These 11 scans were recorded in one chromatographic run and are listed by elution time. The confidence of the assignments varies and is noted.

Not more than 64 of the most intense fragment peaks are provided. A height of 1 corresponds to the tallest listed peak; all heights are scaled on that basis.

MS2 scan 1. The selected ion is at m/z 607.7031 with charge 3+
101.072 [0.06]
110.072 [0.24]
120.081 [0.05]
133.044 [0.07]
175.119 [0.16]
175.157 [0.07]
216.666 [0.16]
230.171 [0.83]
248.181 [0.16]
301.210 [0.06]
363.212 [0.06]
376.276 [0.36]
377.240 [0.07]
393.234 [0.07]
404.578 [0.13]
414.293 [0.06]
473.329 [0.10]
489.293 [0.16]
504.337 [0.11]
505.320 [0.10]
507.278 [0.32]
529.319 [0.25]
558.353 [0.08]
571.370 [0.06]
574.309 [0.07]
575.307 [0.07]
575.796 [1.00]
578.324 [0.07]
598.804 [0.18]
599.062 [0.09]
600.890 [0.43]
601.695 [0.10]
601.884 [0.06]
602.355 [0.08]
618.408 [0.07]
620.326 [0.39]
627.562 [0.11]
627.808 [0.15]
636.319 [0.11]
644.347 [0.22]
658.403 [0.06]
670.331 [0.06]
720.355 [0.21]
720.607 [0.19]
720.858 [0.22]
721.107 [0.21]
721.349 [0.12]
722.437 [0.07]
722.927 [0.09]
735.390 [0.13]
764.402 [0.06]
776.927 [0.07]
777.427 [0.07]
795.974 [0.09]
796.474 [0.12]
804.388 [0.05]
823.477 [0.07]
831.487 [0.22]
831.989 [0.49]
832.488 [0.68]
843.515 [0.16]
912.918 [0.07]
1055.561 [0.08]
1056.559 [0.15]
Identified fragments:
* 376.276 = y1
* 505.320 = y2
* 618.408 = y3
* 843.515 = y5
* 600.890 = y6^2
* 722.437 = y8^2
* 377.240 = b1
* 620.326 = b3
* 489.293 = b4^2
* 601.695 = precursor-NH3^3
* 101.072 = immonium Q
* 120.081 = immonium F
* 230.171 = intact tag
Proposed peptide: (+229.16)-FQDK(+229.16)PQLEK(+229.16) at M+1
Estimated probability: 0.99
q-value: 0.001 | Precursor neutral mass: 1820.087 Da (M+1 peak)

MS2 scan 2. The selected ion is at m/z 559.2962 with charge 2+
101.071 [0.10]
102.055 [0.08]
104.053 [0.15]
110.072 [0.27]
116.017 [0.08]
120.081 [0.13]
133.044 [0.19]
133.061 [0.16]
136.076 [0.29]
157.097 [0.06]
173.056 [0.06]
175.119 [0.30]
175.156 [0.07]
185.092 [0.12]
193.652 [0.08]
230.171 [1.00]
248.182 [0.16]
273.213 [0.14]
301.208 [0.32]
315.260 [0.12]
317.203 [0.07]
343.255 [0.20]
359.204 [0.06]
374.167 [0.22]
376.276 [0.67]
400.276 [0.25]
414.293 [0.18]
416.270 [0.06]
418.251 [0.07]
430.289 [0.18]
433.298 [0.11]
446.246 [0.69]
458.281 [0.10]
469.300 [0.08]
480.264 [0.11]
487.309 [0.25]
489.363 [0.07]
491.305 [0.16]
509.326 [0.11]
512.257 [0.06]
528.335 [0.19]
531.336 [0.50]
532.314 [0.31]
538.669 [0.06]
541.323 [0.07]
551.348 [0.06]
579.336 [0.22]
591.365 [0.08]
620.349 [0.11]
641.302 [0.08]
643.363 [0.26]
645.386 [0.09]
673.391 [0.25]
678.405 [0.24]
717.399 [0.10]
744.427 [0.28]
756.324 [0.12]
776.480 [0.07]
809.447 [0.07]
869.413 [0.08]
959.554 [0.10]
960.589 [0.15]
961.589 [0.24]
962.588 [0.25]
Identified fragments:
* 133.061 = y1
* 374.167 = y4
* 317.203 = b1
* 416.270 = b2
* 487.309 = b3
* 673.391 = b4
* 744.427 = b5
* 173.056 = y2-NH3
* 469.300 = b3-H2O
* 230.171 = intact tag
Proposed peptide: (+229.16)-SVAWAPSGN
Estimated probability: 0.75
Precursor neutral mass: 1116.578 Da

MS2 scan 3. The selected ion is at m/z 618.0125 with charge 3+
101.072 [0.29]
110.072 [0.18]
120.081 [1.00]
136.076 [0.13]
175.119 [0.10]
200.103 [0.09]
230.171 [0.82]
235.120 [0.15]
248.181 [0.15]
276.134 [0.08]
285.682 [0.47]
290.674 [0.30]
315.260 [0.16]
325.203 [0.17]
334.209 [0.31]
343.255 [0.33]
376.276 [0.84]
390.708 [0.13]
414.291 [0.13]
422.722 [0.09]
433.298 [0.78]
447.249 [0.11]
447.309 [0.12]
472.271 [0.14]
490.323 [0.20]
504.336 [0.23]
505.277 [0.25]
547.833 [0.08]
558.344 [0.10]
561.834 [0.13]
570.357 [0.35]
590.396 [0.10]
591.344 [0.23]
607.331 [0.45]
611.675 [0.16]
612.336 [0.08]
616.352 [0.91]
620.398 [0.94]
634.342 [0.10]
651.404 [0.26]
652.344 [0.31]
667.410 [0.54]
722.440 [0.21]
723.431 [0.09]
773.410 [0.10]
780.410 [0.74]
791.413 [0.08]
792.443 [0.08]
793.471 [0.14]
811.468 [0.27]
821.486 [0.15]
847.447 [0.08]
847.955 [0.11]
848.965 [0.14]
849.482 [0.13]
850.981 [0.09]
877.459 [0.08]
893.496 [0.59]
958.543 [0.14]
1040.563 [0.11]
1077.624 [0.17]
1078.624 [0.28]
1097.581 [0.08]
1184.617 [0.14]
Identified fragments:
* 376.276 = y1
* 433.298 = y2
* 570.357 = y3
* 285.682 = y3^2
* 667.410 = y4
* 334.209 = y4^2
* 811.468 = y6
* 780.410 = b5
* 893.496 = b6
* 1040.563 = b7
* 1097.581 = b8
* 1184.617 = b9
* 634.342 = b4-H2O
* 611.675 = precursor-H2O^3
* 235.120 = internal PH
* 276.134 = internal FQ
* 101.072 = immonium Q
* 110.072 = immonium H
* 120.081 = immonium F
* 230.171 = intact tag
Proposed peptide: (+229.16)-SSTFQLFGSPHGK(+229.16) at M+1
Estimated probability: 0.99
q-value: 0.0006 | Precursor neutral mass: 1851.016 Da (M+1 peak)

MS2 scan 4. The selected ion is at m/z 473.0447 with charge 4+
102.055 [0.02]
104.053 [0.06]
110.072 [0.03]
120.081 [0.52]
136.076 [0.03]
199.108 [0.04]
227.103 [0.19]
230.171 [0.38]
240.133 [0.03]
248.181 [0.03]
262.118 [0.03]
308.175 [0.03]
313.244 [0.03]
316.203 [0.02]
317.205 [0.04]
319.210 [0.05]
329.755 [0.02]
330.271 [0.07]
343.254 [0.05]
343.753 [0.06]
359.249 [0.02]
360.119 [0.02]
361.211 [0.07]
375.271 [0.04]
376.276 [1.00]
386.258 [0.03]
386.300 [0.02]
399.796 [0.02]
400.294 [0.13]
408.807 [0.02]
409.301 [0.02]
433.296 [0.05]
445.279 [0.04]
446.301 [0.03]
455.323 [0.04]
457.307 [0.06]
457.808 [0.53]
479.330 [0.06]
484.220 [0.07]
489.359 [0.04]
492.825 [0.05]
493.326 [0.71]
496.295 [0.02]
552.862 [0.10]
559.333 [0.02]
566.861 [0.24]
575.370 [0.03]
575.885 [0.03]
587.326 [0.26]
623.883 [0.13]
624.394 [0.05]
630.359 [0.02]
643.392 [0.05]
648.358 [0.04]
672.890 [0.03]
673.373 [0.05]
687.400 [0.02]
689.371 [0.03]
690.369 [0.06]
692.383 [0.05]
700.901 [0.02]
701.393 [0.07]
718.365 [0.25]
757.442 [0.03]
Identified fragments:
* 376.276 = y1
* 489.359 = y2
* 643.392 = y4
* 343.753 = b2^2
* 400.294 = b3^2
* 623.883 = b7^2
* 700.901 = b9^2
* 757.442 = b10^2
* 359.249 = y1-NH3
* 692.383 = b9-NH3^2
* 360.119 = internal FDD(-18.01)
* 120.081 = immonium F
* 230.171 = intact tag
Proposed peptide: (+229.16)-K(+229.16)VINAFDD(-18.01)GLK(+229.16)
Estimated probability: 0.85
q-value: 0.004 | Precursor neutral mass: 1888.150 Da

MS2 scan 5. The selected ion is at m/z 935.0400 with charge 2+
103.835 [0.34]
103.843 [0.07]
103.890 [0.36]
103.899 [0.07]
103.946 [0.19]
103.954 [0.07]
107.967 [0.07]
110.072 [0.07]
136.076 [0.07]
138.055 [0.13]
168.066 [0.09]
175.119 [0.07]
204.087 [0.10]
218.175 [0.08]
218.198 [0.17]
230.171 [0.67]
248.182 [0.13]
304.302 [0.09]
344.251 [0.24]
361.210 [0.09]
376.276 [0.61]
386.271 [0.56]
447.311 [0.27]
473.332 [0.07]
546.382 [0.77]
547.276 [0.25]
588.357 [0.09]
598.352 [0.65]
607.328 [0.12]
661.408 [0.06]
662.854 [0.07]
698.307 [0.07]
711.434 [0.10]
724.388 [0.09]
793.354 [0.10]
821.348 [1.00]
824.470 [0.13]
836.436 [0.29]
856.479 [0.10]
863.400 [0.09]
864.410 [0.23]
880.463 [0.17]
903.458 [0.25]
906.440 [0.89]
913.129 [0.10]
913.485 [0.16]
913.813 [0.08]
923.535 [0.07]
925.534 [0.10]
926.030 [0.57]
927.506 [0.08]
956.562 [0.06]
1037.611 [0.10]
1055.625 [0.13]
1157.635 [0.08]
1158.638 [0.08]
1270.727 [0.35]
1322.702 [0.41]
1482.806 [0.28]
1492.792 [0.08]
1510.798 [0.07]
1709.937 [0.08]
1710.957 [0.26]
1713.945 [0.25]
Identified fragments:
* 376.276 = y1
* 447.311 = y2
* 546.382 = y3
* 661.408 = y4
* 824.470 = y5
* 923.535 = y6
* 1157.635 = y8
* 1270.727 = y9
* 1482.806 = y11
* 386.271 = b1
* 598.352 = b3
* 711.434 = b4
* 1322.702 = b9
* 1492.792 = b11
* 925.534 = precursor-H2O^2
* 926.030 = precursor-NH3^2
* 136.076 = immonium Y
* 230.171 = intact tag
* 1158.638 = y8 M+1
Proposed peptide: (+229.16)-RPDIAYVYDVAK(+229.16) at M+1
Estimated probability: 0.99
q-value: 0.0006 | Precursor neutral mass: 1868.065 Da (M+1 peak)

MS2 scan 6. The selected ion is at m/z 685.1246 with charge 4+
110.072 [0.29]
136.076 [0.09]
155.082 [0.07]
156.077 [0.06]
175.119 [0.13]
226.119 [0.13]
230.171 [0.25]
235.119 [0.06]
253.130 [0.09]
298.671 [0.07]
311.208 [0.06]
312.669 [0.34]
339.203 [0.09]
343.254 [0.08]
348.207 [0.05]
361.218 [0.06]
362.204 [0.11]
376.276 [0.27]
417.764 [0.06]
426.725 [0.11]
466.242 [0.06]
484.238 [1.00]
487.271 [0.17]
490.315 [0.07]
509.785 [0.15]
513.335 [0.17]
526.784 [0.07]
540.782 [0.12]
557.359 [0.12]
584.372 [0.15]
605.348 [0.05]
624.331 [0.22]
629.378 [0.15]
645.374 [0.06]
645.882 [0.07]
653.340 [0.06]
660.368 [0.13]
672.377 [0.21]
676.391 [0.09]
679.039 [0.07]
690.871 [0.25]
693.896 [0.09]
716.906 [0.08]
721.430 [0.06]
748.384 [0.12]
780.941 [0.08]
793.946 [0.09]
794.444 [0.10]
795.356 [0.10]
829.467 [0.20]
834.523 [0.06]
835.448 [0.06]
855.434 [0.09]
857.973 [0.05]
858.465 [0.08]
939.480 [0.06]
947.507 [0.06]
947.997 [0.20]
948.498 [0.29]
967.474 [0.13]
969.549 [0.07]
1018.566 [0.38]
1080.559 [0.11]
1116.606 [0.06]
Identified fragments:
* 376.276 = y1
* 513.335 = y2
* 584.372 = y3
* 721.430 = y4
* 361.218 = y4^2
* 834.523 = y5
* 417.764 = y5^2
* 1018.566 = y7
* 509.785 = y7^2
* 660.368 = y10^2
* 716.906 = y11^2
* 780.941 = y13^2
* 829.467 = y14^2
* 487.271 = b3
* 624.331 = b4
* 312.669 = b4^2
* 362.204 = b5^2
* 426.725 = b6^2
* 967.474 = b7
* 484.238 = b7^2
* 1080.559 = b8
* 540.782 = b8^2
* 653.340 = b11^2
* 939.480 = a7
* 155.082 = internal PG
* 226.119 = internal PGA
* 339.203 = internal LPGA
* 110.072 = immonium H
* 230.171 = intact tag
Proposed peptide: (+229.16)-AADHVEDLPGALSTLS(-18.01)DLHAHK(+229.16)
Estimated probability: 0.45
Close rivals: (+229.16)-AADHVEDLPGALSTLSD(-18.01)LHAHK(+229.16) (prob. 0.40)
Precursor neutral mass: 2736.469 Da

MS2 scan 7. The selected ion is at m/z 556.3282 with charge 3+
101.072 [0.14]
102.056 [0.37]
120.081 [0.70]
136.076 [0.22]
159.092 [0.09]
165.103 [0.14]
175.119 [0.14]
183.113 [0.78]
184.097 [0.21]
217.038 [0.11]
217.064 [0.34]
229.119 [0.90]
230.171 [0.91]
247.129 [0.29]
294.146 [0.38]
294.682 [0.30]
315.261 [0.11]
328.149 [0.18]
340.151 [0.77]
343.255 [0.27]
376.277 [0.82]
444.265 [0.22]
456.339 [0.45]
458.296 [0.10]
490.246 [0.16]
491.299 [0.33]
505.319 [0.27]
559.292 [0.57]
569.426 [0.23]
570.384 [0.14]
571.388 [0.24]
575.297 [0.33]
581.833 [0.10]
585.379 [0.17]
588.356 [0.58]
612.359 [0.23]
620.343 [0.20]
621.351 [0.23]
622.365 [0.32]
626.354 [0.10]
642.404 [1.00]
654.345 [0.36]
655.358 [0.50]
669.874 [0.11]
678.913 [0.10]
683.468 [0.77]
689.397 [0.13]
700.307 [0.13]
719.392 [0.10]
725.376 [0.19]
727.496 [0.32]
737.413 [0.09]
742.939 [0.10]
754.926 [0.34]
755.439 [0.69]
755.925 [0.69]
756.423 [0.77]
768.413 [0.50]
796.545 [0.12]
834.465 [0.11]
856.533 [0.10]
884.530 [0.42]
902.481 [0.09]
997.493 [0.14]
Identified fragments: none made
Proposed peptide: not identified
Precursor neutral mass: 1665.963 Da

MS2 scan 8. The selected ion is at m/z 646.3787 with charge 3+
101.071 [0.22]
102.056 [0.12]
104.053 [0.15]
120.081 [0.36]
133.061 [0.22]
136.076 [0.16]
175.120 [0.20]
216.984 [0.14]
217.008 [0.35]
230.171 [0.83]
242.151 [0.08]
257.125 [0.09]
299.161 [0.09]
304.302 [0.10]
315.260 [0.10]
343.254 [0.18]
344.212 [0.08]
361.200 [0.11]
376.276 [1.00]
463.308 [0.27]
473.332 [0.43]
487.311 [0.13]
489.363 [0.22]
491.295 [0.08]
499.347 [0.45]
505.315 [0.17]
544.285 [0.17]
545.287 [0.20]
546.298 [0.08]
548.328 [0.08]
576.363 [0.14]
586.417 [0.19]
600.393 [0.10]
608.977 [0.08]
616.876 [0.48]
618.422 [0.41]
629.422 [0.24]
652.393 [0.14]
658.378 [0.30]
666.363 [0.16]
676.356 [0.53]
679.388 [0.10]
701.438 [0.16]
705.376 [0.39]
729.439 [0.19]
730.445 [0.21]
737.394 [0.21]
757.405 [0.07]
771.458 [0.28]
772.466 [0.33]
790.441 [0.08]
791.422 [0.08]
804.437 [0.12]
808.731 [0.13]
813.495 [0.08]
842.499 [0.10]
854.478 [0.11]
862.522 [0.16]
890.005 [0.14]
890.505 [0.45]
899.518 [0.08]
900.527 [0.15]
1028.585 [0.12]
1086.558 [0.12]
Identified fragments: none made
Proposed peptide: unidentified
Precursor neutral mass: 1936.114 Da

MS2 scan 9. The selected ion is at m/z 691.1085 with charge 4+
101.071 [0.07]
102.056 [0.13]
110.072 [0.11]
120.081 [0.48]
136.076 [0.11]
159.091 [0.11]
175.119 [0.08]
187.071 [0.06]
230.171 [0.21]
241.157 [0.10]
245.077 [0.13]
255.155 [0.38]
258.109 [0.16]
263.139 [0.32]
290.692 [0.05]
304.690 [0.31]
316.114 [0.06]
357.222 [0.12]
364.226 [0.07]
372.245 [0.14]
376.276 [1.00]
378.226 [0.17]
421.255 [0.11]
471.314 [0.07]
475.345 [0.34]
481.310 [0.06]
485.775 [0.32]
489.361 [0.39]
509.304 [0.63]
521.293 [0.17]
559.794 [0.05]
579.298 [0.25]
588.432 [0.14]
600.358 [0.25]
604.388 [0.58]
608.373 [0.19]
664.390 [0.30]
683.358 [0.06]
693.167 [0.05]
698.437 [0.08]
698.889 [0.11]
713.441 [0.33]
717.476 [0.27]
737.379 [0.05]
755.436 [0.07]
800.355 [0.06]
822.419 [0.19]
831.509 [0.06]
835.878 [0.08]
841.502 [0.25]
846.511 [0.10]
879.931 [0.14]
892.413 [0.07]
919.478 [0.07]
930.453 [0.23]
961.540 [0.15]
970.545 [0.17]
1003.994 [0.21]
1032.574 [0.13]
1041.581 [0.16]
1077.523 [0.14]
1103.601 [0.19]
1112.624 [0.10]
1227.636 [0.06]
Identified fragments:
* 376.276 = y1
* 475.345 = y2
* 588.432 = y3
* 717.476 = y4
* 831.509 = y5
* 698.889 = y10^2
* 822.419 = y12^2
* 879.931 = y13^2
* 930.453 = y14^2
* 1003.994 = y15^2
* 1077.523 = y16^2
* 372.245 = b2
* 509.304 = b3
* 255.155 = b3^2
* 608.373 = b4
* 304.690 = b4^2
* 755.436 = b5
* 378.226 = b5^2
* 559.794 = b8^2
* 800.355 = b12^2
* 835.878 = b13^2
* 892.413 = b14^2
* 481.310 = a3
* 102.056 = immonium E
* 110.072 = immonium H
* 120.081 = immonium F
* 230.171 = intact tag
Proposed peptide: (+229.16)-AAHVFFTDSC(+57.02)PDALFNELVK(+229.16) with a sodium ion in place of a proton (+21.982 Da) (unlocalised)
Estimated probability: 0.90
Precursor neutral mass: 2760.405 Da

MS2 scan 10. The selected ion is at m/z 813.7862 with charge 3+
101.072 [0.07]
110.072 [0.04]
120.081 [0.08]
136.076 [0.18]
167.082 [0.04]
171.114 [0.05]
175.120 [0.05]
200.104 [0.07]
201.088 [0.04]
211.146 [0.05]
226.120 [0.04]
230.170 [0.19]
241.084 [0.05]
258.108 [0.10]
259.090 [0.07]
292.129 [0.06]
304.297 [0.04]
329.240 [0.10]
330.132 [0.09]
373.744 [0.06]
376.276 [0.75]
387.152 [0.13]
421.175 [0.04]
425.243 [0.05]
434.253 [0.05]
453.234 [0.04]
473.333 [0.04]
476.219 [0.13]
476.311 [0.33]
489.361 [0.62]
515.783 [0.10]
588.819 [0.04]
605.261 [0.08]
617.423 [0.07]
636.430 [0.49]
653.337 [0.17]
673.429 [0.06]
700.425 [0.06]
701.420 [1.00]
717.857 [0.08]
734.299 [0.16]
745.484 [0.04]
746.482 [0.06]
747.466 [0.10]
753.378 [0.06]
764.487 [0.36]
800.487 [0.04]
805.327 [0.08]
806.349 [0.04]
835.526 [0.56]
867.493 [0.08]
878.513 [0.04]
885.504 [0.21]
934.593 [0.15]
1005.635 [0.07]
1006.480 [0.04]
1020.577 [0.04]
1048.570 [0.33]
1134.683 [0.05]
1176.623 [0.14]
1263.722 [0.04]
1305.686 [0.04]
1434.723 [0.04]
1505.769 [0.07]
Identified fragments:
* 376.276 = y1
* 489.361 = y2
* 636.430 = y3
* 764.487 = y4
* 835.526 = y5
* 934.593 = y6
* 1005.635 = y7
* 1134.683 = y8
* 1263.722 = y9
* 329.240 = b1
* 476.311 = b2
* 701.420 = b4
* 885.504 = b6
* 1048.570 = b7
* 1176.623 = b8
* 1305.686 = b9
* 1434.723 = b10
* 1505.769 = b11
* 746.482 = y4-H2O
* 747.466 = y4-NH3
* 867.493 = b6-H2O
* 673.429 = a4
* 1020.577 = a7
* 171.114 = internal AV
* 200.104 = internal AQ
* 201.088 = internal EA
* 226.120 = internal PQ
* 258.108 = internal QE
* 292.129 = internal YQ
* 330.132 = internal EEA
* 387.152 = internal QEE
* 421.175 = internal YQE
* 476.219 = internal QPSY
* 605.261 = internal PSYQE
* 734.299 = internal PSYQEE
* 101.072 = immonium Q
* 120.081 = immonium F
* 136.076 = immonium Y
* 230.170 = intact tag
Proposed peptide: (+229.16)-VFPQPSYQEEAVAQFLK(+229.16)
Estimated probability: 0.99
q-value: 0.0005 | Precursor neutral mass: 2438.337 Da | Peptide ends: one end was not made by the enzyme

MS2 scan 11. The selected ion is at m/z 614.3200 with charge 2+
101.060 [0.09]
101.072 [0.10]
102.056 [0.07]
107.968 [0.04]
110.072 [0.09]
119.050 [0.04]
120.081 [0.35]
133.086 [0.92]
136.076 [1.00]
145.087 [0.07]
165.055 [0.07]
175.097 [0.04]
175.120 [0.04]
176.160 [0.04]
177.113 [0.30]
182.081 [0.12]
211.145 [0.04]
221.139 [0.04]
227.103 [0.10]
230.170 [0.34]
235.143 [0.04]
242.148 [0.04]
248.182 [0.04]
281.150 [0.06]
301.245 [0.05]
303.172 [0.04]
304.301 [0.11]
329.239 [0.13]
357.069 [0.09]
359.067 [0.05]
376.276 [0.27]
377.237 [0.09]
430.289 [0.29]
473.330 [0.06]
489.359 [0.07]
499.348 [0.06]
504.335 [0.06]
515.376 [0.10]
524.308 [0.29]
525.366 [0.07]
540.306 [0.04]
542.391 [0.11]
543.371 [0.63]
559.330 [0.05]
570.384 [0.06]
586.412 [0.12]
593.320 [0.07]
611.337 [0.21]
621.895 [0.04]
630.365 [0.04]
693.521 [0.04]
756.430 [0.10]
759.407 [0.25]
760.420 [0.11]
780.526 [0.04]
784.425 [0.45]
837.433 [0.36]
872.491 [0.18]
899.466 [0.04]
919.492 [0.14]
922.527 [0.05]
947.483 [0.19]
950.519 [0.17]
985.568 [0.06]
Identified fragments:
* 182.081 = y1
* 281.150 = y2
* 377.237 = b1
* 524.308 = b2
* 784.425 = b4
* 947.483 = b5
* 756.430 = a4
* 919.492 = a5
* 120.081 = immonium F
* 136.076 = immonium Y
* 230.170 = intact tag
Proposed peptide: (+229.16)-FFPYYVY
Estimated probability: 0.95
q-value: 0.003 | Precursor neutral mass: 1226.625 Da | Peptide ends: one end was not made by the enzyme

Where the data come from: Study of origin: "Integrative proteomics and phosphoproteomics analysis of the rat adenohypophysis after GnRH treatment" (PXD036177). The origin of the sample is Rattus norvegicus. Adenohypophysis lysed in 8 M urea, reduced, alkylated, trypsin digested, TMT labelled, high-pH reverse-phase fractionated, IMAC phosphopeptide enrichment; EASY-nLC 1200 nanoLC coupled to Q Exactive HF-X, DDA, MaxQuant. Digested with trypsin. For these spectra the fragmentation method was HCD.